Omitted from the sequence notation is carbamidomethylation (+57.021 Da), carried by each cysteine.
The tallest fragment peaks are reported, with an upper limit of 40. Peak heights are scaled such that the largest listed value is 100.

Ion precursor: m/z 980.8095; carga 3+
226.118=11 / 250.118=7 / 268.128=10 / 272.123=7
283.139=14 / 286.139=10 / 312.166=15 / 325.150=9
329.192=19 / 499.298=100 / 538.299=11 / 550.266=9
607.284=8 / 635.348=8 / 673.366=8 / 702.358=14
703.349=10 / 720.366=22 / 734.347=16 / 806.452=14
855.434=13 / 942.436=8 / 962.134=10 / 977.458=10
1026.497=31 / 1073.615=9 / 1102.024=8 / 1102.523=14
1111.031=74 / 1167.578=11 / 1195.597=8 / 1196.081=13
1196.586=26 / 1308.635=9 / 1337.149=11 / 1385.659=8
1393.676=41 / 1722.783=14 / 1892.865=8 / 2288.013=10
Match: GPP[+15.9949]GPQGLPGLAGTAGEP[+15.9949]GRDGNPGSDGLPGR
Assignment confidence: 40%
Neutral mass: 2939.407 Da
Fragment assignments:
226.118=11 "int. PQ" / 250.118=7 "b3-H2O" / 268.128=10 "b3" / 272.123=7 "?"
283.139=14 "int. GPQ" / 286.139=10 "int. DGL" / 312.166=15 "y3-NH3" / 325.150=9 "b4"
329.192=19 "y3" / 499.298=100 "y5" / 538.299=11 "?" / 550.266=9 "b6"
607.284=8 "b7" / 635.348=8 "?" / 673.366=8 "?" / 702.358=14 "b8-H2O"
703.349=10 "b8-NH3" / 720.366=22 "b8" / 734.347=16 "y15(2+)" / 806.452=14 "?"
855.434=13 "y9" / 942.436=8 "?" / 962.134=10 "?" / 977.458=10 "y21(2+)"
1026.497=31 "y11" / 1073.615=9 "?" / 1102.024=8 "y24-H2O(2+)" / 1102.523=14 "y24-NH3(2+)"
1111.031=74 "y24(2+)" / 1167.578=11 "y25(2+)" / 1195.597=8 "?" / 1196.081=13 "y26(2+)"
1196.586=26 "y26(2+) isotope" / 1308.635=9 "y28(2+)" / 1337.149=11 "y29(2+)" / 1385.659=8 "?"
1393.676=41 "y30(2+)" / 1722.783=14 "?" / 1892.865=8 "?" / 2288.013=10 "?"

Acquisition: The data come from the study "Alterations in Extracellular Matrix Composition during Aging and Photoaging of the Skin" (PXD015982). This sample is of Homo sapiens origin. The study examines how intrinsic aging and photoaging change the proteomic composition of the human dermal extracellular matrix. Skin from six donors in two groups (likely young and aged) was sampled at the hip, the inner arm (sun-protected) and the forearm (sun-exposed). Each sample was split into sequential cellular, soluble ECM and insoluble ECM fractions, which were analysed separately. The sample: material: skin, inner arm (sun-protected); extract: insoluble ECM fraction (CNBr digest). Digestion was done with trypsin. Instrument | LTQ Orbitrap Velos.